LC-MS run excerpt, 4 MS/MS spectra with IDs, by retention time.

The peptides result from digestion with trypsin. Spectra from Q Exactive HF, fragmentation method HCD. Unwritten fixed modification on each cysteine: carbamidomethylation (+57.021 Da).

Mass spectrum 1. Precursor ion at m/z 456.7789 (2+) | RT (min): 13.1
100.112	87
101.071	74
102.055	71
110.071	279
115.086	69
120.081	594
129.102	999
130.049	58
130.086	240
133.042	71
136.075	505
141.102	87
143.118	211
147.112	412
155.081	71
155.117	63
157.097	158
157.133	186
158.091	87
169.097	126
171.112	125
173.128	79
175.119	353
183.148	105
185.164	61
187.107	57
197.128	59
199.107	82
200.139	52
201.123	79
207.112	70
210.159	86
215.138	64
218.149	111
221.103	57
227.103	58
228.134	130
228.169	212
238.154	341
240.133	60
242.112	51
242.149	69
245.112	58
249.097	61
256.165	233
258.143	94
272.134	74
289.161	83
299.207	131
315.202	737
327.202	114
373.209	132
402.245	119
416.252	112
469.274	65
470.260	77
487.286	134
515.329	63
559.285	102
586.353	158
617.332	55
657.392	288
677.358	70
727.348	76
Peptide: (fo)-KVAVATPAK (prob. 0.90)
Bond coverage: 8 of 8 | Observed mass: 911.543 Da
Ions assigned: y(1) at 147.11; y(2) at 218.15; y(3) at 315.20; y(4) at 416.25; y(5) at 487.29; y(6) at 586.35; y(7) at 657.39; b(1) at 157.10; b(2) at 256.17; b(3) at 327.20; y(1)-17 at 130.09; y(2)-18 at 200.14; y(2)-17 at 201.12; y(5)-18 at 469.27; y(5)-17 at 470.26; b(2)-18 at 238.15; a(1) at 129.10; a(2) at 228.17; a(3) at 299.21; int. PA-28 at 141.10; int. VA-28 at 143.12; int. PA at 169.10; int. VA at 171.11; int. TP at 199.11; int. AVA at 242.15

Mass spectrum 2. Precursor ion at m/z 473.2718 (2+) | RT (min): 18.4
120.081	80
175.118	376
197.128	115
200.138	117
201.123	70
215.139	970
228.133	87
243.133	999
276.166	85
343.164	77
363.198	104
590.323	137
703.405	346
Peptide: IEINLSTR (prob. 0.99)
Bond coverage: 5 of 7 | Observed mass: 944.529 Da
Ions assigned: y(1) at 175.12; y(2) at 276.17; y(3) at 363.20; y(5) at 590.32; y(6) at 703.41; b(2) at 243.13; a(2) at 215.14; int. IN-28 at 200.14; int. LS at 201.12; int. IN at 228.13

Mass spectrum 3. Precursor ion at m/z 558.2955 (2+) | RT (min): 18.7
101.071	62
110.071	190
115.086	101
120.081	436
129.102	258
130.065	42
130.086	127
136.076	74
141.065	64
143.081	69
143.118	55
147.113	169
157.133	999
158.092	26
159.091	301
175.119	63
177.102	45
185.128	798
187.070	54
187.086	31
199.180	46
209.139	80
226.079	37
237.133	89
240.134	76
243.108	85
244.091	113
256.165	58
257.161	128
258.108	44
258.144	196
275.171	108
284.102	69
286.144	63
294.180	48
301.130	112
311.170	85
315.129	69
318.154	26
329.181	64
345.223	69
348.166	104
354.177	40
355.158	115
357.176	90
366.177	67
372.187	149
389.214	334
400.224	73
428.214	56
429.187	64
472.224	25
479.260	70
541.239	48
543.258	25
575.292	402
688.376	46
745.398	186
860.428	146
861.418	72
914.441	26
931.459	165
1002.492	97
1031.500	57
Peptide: LAADGIWNQK (prob. 0.95)
Bond coverage: 9 of 9 | Observed mass: 1114.576 Da
Ions assigned: y(1) at 147.11; y(2) at 275.17; y(3) at 389.21; y(4) at 575.29; y(5) at 688.38; y(6) at 745.40; y(7) at 860.43; y(8) at 931.46; y(9) at 1002.49; b(2) at 185.13; b(3) at 256.17; b(5) at 428.21; y(1)-18 at 129.10; y(1)-17 at 130.09; y(2)-18 at 257.16; y(2)-17 at 258.14; y(3)-17 at 372.19; y(8)-17 at 914.44; a(2) at 157.13; int. AA-28 at 115.09; int. AA at 143.08; int. AD at 187.07; int. NQ at 243.11; int. ADG at 244.09; int. AAD at 258.11; int. WN at 301.13; int. AADG at 315.13; int. ADGI at 357.18; int. WNQ at 429.19; immonium Q at 101.07; immonium W at 159.09

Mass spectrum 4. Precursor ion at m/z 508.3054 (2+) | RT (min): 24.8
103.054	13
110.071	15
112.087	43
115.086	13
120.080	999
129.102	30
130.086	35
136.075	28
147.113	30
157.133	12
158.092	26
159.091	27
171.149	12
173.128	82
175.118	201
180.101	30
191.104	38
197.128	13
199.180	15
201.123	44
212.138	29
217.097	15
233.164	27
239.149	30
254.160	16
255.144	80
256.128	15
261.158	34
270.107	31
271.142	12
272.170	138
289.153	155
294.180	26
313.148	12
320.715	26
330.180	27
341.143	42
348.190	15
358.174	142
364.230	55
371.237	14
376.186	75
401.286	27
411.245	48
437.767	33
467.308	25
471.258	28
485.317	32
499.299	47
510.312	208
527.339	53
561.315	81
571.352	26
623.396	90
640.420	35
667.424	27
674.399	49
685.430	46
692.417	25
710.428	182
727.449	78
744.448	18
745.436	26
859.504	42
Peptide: (fo)-LFSIVRPR (prob. 0.90)
Bond coverage: 6 of 7 | Observed mass: 1014.596 Da
Ions assigned: y(1) at 175.12; y(2) at 272.17; y(4) at 527.34; y(5) at 640.42; y(5)(2+) at 320.72; y(6) at 727.45; y(6)(2+) at 364.23; y(7)(2+) at 437.77; b(2) at 289.15; b(3) at 376.19; y(1)-17 at 158.09; y(2)-18 at 254.16; y(2)-17 at 255.14; y(3)-17 at 411.25; y(4)-17 at 510.31; y(5)-17 at 623.40; y(6)-17 at 710.43; b(2)-18 at 271.14; b(3)-18 at 358.17; b(4)-18 at 471.26; a(2) at 261.16; a(3) at 348.19; precursor-18(2+) at 499.30; int. SI-28 at 173.13; int. SI at 201.12; immonium R-17 at 112.09; immonium F at 120.08